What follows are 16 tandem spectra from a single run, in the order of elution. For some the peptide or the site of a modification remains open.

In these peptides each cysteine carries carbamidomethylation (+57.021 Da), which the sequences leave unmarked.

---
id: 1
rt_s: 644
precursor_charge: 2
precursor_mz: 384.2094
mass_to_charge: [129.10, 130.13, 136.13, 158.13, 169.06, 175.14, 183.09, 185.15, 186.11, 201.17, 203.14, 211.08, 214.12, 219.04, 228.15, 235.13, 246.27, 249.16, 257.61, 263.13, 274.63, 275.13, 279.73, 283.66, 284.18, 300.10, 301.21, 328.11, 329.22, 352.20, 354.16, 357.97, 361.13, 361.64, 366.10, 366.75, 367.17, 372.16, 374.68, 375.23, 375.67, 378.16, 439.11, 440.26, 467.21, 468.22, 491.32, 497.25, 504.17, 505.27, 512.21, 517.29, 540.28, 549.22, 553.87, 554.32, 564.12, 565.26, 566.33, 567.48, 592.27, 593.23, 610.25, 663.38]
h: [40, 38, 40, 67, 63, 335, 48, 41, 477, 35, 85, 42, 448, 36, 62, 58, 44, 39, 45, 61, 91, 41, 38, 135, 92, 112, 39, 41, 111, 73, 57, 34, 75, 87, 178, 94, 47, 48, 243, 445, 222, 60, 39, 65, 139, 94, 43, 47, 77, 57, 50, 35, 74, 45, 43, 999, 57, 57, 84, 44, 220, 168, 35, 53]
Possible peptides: unassigned

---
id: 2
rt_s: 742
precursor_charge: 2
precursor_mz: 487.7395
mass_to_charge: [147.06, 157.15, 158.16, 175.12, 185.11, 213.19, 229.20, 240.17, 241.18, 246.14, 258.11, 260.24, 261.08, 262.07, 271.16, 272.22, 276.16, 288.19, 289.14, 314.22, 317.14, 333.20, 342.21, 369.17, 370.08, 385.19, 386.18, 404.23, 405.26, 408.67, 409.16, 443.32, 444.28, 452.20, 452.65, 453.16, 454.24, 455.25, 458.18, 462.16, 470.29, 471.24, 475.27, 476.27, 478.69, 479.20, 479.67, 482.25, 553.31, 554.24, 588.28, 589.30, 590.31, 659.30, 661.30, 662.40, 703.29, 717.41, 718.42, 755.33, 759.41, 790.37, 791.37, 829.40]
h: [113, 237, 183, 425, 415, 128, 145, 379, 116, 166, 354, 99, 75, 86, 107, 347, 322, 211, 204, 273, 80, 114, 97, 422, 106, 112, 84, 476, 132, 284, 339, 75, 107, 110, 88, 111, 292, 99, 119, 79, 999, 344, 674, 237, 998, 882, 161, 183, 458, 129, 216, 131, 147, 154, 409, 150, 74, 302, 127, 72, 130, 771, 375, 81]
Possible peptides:
1. ALEAQEGEK (99%)
Mods: none; Error: -7.4 ppm; Explained intensity: 30%
Peaks accounted for: {"y(1)": 147.06, "y(2)": 276.16, "y(3)": 333.20, "y(4)": 462.16, "y(5)": 590.31, "y(6)": 661.30, "y(7)": 790.37, "y(8)²⁺": 452.20, "b(2)": 185.11, "b(3)": 314.22, "b(4)": 385.19, "y(8)-H2O²⁺": 443.32, "a(2)": 157.15, "prec-H2O²⁺": 478.69, "y(6) 13C": 662.40, "y(7) 13C": 791.37}

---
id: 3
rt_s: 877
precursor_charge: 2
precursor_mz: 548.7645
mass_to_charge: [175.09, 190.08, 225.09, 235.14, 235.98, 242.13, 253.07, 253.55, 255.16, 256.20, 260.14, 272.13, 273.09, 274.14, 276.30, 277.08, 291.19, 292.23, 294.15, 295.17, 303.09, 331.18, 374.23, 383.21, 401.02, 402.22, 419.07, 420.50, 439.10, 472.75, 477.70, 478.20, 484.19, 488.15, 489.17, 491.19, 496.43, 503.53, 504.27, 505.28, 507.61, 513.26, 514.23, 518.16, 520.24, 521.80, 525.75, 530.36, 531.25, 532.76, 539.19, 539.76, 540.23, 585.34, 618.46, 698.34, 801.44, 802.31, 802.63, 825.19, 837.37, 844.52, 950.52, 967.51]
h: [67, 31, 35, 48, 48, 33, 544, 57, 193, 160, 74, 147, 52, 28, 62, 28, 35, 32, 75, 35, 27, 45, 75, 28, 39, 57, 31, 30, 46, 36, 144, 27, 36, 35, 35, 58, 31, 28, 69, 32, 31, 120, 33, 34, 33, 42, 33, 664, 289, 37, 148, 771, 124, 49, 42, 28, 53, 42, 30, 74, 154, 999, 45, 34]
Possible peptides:
1. DHPETQELK (80%)
Peaks accounted for: {"y(2)": 260.14, "y(5)": 618.46, "y(7)": 844.52, "b(2)": 253.07, "b(7)": 837.37, "b(8)": 950.52, "b(2)-H2O": 235.14, "a(2)": 225.09, "prec-H2O²⁺": 539.76}

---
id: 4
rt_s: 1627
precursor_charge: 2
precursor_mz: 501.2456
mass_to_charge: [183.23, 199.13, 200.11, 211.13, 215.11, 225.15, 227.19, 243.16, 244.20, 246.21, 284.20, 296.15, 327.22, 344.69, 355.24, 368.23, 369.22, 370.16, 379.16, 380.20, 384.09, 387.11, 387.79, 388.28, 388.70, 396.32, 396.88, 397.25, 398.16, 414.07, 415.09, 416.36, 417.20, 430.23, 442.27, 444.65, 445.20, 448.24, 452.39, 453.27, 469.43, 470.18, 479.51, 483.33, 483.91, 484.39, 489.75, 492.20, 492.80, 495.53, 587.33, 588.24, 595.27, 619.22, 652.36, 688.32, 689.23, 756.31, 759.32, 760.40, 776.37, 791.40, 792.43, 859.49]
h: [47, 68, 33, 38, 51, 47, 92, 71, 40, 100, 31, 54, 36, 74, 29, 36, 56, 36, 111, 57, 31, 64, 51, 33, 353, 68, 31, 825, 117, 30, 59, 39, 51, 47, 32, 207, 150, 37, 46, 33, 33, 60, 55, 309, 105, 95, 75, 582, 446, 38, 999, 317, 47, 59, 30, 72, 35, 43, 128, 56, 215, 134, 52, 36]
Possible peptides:
1. EIATPDEAR (75%)
Peaks accounted for: {"y(2)": 246.21, "y(5)": 587.33, "y(6)": 688.32, "y(7)": 759.32, "b(2)": 243.16, "b(7)": 756.31, "b(2)-H2O": 225.15, "b(3)-H2O": 296.15, "b(4)-H2O": 397.25, "a(2)": 215.11, "prec-H2O²⁺": 492.20, "b(4)-H2O 13C": 398.16, "y(5) 13C": 588.24, "y(6) 13C": 689.23, "y(7) 13C": 760.40}

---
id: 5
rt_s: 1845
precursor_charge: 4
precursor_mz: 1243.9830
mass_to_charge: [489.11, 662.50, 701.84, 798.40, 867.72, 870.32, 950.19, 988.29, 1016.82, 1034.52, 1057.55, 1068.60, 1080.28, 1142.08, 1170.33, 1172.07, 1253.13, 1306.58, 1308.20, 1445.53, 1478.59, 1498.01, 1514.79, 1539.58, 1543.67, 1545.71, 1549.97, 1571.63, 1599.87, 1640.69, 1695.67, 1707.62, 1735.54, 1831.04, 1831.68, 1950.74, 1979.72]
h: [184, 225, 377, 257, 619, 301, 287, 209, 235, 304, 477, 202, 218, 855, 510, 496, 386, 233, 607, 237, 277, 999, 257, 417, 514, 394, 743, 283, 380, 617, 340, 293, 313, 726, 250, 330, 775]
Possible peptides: no reliable match

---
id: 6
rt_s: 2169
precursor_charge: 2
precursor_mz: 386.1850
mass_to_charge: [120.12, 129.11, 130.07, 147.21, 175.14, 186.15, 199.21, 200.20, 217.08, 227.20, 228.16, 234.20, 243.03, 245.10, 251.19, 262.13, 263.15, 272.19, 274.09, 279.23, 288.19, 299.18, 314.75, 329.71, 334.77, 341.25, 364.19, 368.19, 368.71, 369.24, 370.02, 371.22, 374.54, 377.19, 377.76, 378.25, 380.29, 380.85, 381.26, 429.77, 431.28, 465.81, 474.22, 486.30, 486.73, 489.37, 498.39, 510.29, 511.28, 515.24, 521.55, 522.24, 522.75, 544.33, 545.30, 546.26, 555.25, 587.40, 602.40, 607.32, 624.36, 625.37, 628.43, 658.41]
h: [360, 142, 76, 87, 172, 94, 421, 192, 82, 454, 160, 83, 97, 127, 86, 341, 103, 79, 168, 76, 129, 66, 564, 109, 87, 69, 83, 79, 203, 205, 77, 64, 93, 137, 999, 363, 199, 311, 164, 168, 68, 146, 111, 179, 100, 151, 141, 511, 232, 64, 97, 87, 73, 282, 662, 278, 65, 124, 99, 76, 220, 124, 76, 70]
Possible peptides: unassigned

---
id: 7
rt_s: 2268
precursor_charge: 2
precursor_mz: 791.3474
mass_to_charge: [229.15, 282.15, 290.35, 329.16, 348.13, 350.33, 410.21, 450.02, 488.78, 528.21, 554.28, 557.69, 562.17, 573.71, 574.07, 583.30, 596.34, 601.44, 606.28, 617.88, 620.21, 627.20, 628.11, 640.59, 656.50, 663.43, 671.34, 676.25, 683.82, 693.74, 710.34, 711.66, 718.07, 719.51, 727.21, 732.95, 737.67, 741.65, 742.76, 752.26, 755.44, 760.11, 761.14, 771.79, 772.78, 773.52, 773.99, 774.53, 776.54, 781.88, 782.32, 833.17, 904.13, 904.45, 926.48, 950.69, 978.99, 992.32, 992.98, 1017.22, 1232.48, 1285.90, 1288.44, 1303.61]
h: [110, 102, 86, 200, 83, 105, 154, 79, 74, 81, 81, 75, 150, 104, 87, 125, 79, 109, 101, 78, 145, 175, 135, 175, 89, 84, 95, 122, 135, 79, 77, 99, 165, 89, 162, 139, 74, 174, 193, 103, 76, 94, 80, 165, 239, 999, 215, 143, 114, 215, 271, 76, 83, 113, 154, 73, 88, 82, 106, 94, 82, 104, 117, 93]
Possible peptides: no peptide assigned

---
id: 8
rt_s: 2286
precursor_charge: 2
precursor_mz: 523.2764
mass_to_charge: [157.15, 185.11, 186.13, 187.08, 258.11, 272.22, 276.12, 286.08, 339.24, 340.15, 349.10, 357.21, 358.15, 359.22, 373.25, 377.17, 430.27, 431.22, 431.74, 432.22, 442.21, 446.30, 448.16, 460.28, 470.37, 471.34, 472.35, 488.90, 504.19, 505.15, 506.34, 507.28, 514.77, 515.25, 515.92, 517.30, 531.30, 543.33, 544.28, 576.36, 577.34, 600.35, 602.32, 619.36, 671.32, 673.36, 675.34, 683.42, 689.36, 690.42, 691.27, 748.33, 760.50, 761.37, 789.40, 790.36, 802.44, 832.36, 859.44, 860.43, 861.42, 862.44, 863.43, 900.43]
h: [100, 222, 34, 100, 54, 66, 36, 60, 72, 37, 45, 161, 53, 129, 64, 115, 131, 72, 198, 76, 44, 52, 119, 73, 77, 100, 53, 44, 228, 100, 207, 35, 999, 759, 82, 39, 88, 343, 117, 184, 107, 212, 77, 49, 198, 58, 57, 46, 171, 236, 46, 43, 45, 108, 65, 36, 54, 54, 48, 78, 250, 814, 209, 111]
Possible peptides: unknown

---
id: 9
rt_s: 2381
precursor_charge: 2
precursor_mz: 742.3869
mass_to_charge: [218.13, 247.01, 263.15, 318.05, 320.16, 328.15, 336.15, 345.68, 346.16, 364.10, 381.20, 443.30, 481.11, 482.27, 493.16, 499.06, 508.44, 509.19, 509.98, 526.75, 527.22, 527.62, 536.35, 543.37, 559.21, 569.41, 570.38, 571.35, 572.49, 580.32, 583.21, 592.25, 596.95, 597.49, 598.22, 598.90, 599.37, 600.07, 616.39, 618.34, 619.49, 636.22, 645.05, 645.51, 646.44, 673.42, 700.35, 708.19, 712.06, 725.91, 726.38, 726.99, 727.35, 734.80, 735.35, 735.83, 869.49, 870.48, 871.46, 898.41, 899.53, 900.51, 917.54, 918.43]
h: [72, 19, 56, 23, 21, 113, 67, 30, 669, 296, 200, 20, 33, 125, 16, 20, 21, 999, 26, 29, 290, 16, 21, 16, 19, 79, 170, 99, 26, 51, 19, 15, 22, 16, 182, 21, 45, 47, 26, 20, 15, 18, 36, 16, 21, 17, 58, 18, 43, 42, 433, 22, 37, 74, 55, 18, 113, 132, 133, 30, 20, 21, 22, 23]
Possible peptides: unknown

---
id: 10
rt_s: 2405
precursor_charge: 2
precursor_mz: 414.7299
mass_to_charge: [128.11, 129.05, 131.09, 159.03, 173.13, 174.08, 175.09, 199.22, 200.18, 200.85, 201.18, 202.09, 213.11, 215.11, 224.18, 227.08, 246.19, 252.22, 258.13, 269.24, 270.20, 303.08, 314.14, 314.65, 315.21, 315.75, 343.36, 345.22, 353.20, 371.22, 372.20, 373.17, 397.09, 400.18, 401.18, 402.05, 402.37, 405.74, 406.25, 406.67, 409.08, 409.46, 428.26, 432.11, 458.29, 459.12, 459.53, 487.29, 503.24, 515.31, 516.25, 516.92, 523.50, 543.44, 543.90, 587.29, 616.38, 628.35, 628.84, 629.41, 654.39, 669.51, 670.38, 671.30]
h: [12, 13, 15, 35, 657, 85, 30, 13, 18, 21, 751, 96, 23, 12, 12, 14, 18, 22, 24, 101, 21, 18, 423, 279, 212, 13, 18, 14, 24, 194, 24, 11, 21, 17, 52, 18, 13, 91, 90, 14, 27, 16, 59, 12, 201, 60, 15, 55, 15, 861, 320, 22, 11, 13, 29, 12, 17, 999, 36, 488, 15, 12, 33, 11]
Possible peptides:
1. SLLGGPER (80%)
Peaks accounted for: {"y(1)": 175.09, "y(3)": 401.18, "y(4)": 458.29, "y(5)": 515.31, "y(5)²⁺": 258.13, "y(6)": 628.35, "y(6)²⁺": 314.65, "b(2)": 201.18, "b(3)": 314.14, "b(4)": 371.22, "b(5)": 428.26, "b(4)-H2O": 353.20, "a(2)": 173.13, "prec-H2O²⁺": 405.74, "b(4) 13C": 372.20, "y(3) 13C": 402.05, "y(4) 13C": 459.12, "y(5) 13C": 516.25}

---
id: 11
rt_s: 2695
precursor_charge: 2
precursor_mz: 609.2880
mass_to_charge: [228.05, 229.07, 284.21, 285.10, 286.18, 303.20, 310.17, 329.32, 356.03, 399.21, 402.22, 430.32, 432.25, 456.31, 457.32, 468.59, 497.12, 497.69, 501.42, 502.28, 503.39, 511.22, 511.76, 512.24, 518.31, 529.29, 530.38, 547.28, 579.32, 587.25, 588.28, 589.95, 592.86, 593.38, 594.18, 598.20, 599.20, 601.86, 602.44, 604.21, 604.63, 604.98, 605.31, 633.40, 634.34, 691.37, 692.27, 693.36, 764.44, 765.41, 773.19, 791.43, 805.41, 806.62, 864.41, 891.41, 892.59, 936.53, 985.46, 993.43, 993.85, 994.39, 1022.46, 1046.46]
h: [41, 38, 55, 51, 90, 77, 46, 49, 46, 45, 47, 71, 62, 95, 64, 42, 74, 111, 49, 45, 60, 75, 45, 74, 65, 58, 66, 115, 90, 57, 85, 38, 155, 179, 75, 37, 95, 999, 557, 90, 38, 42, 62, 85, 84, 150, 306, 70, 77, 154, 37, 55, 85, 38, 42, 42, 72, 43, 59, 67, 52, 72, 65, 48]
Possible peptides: no peptide assigned

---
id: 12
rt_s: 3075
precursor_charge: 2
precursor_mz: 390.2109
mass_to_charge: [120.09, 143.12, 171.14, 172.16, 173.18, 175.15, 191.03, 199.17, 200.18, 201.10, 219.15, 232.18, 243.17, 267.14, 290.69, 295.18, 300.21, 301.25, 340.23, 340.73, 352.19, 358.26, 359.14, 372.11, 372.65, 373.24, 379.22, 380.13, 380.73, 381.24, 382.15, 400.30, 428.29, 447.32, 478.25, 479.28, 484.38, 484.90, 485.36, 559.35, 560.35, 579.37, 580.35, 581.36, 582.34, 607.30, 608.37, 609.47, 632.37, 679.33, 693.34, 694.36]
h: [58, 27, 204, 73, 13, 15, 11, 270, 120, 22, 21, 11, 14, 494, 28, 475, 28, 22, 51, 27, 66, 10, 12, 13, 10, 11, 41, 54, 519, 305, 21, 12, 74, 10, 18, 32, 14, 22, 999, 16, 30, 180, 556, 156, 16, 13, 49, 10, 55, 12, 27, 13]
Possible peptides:
1. FFGPGVR (40%)
Peaks accounted for: {"y(4)": 428.29, "y(5)": 485.36, "y(6)": 632.37, "b(2)": 295.18, "b(3)": 352.19, "a(2)": 267.14, "prec-H2O²⁺": 380.73}

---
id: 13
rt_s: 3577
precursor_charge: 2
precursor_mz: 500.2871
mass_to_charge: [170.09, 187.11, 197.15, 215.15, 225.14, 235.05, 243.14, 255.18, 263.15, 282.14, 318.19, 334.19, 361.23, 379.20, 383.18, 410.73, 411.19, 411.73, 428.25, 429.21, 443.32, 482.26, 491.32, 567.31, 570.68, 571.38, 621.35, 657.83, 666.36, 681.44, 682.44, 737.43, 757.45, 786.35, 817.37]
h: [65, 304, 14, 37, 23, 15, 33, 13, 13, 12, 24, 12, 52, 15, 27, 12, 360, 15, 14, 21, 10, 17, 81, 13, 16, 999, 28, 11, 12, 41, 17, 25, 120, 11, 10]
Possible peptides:
1. EIGEPITIK (75%)
Peaks accounted for: {"y(3)": 361.23, "y(5)": 571.38, "y(7)": 757.45, "b(4)": 429.21, "b(2)-H2O": 225.14, "b(4)-H2O": 411.19, "b(6)-H2O": 621.35, "a(2)": 215.15, "prec-H2O²⁺": 491.32}

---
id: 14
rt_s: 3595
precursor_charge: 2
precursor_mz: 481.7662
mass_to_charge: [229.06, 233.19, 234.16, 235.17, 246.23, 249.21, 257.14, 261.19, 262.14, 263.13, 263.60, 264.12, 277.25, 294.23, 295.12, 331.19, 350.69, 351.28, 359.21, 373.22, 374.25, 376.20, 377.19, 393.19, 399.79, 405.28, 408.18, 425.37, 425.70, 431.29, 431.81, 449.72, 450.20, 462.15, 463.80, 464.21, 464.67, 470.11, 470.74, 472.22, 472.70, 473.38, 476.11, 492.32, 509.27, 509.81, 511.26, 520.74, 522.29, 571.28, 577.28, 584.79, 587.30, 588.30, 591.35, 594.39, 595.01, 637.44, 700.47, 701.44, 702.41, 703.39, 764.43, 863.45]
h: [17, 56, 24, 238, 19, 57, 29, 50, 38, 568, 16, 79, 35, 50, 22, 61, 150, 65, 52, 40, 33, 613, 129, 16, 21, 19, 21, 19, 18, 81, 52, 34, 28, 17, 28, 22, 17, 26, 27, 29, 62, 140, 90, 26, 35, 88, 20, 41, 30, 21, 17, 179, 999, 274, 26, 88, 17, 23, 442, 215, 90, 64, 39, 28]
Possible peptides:
1. VYLPEVSR (80%)
Peaks accounted for: {"y(2)": 262.14, "y(5)": 587.30, "y(6)": 700.47, "y(6)²⁺": 350.69, "y(7)": 863.45, "b(2)": 263.13, "b(3)": 376.20, "b(6)": 701.44, "y(4)-H2O": 472.22, "a(2)": 235.17, "b(3) 13C": 377.19, "y(5) 13C": 588.30, "b(6) 13C": 702.41}

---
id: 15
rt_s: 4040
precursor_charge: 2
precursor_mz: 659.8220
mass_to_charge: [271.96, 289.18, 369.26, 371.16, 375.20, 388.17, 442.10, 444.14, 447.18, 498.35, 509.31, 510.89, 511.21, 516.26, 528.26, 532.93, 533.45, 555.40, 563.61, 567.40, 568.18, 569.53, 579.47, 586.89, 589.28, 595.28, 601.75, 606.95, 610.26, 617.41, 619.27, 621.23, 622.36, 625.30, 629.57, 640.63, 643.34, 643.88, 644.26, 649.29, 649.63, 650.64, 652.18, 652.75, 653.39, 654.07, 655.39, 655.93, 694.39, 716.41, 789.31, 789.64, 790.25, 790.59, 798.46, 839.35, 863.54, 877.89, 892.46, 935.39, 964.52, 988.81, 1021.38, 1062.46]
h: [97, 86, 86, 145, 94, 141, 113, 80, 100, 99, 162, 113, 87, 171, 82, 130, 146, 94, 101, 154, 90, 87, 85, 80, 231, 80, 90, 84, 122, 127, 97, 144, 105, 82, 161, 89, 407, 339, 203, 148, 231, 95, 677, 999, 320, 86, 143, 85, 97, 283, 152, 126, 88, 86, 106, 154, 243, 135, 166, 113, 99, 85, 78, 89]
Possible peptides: no confident match

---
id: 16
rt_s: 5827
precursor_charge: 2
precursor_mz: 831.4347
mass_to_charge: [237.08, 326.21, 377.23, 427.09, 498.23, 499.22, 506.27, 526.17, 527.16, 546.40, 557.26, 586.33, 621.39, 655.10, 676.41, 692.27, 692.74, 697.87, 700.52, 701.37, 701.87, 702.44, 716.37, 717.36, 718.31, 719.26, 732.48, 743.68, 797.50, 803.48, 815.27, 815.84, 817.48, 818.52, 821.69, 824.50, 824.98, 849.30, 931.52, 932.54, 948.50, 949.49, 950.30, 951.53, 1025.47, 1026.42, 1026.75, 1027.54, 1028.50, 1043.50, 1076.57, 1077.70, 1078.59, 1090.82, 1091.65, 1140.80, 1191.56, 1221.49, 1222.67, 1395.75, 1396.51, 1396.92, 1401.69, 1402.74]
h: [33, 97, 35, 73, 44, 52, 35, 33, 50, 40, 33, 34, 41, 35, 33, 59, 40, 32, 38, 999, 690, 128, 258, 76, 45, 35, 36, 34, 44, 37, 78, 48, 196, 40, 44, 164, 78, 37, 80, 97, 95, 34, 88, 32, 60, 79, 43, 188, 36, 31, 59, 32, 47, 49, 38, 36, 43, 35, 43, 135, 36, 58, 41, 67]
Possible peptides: no confident match

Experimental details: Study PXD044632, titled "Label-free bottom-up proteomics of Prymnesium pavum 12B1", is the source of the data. organism=Prymnesium parvum. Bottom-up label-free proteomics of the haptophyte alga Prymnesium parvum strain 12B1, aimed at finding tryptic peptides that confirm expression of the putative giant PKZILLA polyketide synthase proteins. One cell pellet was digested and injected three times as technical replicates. Proteins were digested with trypsin. Mass spectrometer: Orbitrap Fusion. Fragmentation method: CID. Fragment masses are of low resolution, good to about 0.5 m/z.